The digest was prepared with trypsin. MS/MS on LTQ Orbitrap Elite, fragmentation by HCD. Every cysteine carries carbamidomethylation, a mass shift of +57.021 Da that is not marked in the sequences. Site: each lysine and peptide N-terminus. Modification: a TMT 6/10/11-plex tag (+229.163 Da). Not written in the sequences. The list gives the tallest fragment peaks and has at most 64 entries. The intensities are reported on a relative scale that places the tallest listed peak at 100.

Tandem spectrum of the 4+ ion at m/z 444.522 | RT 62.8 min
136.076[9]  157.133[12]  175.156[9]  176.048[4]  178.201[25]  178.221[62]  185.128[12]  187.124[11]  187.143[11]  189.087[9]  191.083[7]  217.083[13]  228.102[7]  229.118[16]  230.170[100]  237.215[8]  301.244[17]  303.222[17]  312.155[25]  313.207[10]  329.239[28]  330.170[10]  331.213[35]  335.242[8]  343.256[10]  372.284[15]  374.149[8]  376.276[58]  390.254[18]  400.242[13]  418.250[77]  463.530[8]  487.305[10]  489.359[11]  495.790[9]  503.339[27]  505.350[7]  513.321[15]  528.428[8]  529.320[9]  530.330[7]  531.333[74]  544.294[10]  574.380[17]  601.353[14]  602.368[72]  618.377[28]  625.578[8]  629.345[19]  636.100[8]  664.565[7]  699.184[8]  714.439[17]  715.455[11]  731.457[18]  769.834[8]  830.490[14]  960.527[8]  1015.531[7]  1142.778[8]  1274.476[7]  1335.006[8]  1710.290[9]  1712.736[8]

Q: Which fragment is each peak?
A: y1 = 376.276, y3 = 618.377, y4 = 731.457, b1 = 331.213, b2 = 418.250, b3 = 531.333, b4 = 602.368, b5 = 715.455, b6 = 830.490, y2-NH3 = 487.305, y3-NH3 = 601.353, y4-NH3 = 714.439, b2-H2O = 400.242, b3-H2O = 513.321, a1 = 303.222, a2 = 390.254, a3 = 503.339, a4 = 574.380, int(IA-CO) = 157.133, int(IA) = 185.128, int(DT-CO) = 189.087, int(DT) = 217.083, int(ID) = 229.118, intact tag = 230.170

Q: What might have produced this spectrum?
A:
  TSIAIDTIINQK (confidence 99%)

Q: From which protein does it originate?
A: ATP synthase F(1) complex subunit alpha, mitochondrial (Atp5f1a, Q03265), residues 219 to 230.

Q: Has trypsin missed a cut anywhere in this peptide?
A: No missed cleavages.